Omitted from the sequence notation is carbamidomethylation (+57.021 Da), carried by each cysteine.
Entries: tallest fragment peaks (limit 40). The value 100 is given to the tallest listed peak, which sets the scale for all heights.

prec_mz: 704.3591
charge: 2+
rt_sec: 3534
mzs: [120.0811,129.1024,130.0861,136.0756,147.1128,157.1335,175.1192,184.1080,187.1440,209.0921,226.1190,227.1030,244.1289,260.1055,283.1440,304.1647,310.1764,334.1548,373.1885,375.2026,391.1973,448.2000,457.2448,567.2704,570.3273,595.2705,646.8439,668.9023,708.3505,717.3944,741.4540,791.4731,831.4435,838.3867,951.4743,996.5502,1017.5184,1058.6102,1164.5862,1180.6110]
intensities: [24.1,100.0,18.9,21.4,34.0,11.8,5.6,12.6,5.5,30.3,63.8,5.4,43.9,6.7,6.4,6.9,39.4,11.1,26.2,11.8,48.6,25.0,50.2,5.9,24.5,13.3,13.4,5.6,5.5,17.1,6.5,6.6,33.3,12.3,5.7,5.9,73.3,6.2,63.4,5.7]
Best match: DKFWNFIFYK
Match probability: 99%
Other candidates: none in contention
Mods: none | Formula: C73H94N14O15 | Precursor error: +1.0 ppm | Share of listed intensity explained: 84% | Protein match: E3 ubiquitin-protein ligase AMFR (AMFR, Q9UKV5) | Protein positions: 120-129 | Organism: Homo sapiens | Order not shown by the fragments: none
Assignments: 120.0811 immonium F; 129.1024 y1-H2O; 130.0861 y1-NH3; 136.0756 immonium Y; 147.1128 y1; 226.1190 b2-H2O; 227.1030 b2-NH3; 244.1289 b2; 310.1764 y2; 334.1548 internal FW; 373.1885 b3-H2O; 375.2026 internal NFI; 391.1973 b3; 448.2000 internal FWN; 457.2448 y3; 570.3273 y4; 646.8439 y9++; 717.3944 y5; 831.4435 y6; 838.3867 b6; 951.4743 b7; 1017.5184 y7; 1164.5862 y8

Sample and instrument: The sample originates from Homo sapiens. For digestion, trypsin was used. MS/MS fragmentation: HCD.